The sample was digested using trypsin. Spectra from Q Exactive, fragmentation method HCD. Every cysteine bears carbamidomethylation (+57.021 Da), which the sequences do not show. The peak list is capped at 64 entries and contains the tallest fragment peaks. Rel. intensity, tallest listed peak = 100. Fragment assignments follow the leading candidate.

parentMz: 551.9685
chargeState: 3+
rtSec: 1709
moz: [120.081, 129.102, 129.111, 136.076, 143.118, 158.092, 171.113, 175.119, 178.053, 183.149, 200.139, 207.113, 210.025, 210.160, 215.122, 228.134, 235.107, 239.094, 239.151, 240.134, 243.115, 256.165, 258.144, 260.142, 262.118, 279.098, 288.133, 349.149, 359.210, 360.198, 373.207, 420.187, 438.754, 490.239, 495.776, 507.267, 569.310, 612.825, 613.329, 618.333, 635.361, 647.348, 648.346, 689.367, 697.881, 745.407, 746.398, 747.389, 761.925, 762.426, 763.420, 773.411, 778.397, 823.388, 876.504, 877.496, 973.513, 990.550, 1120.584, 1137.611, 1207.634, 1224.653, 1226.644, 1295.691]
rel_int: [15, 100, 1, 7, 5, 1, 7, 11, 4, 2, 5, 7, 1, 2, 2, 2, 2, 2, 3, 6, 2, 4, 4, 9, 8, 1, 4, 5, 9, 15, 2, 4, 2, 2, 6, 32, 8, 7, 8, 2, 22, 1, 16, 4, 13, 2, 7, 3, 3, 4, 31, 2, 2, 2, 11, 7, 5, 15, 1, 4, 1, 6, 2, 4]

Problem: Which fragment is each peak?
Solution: 507.267 y4 | 763.420 y6 | 635.361 y5 | 648.346 y11++ | 360.198 y3 | 990.550 y8 | 120.081 immonium F | 697.881 y12++ | 876.504 y7 | 175.119 y1 | 260.142 b2 | 359.210 b3 | 262.118 int(FN) | 569.310 y9++ | 613.329 y10++ 13C | 207.113 b4-NH3++ | 171.113 int(VA) | 746.398 y6-NH3 | 612.825 y10++ | 240.134 int(VAS-H2O) | 1224.653 y10 | 495.776 y8++ | 143.118 int(VA-CO) | 349.149 int(SFN) | 973.513 y8-NH3 | 200.139 int(NI-CO) | 1137.611 y9 | 258.144 int(VAS) | 762.426 y13++ 13C | 420.187 int(ASFN) | 689.367 y12-NH3++ | 1295.691 y11 | 761.925 y13++ | 235.107 int(SF) | 490.239 y4-NH3 | 438.754 y7++ | 778.397 b7 | 228.134 int(NI) | 243.115 b2-NH3 | 618.333 y5-NH3 | 1207.634 y10-NH3 | 1120.584 y9-NH3 | 158.092 y1-NH3

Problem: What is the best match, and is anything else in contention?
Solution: {"MKVASFNIQKFGQR": "firm, 99%"}

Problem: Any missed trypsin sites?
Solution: The missed-cleavage count is 2, with no cut after K2 and K10.

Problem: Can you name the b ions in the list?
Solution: b2, b3 and b7.

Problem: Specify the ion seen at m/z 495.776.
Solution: The signal at m/z 495.776 corresponds to y8++, namely the last 8 residues (NIQKFGQR), charge 2+.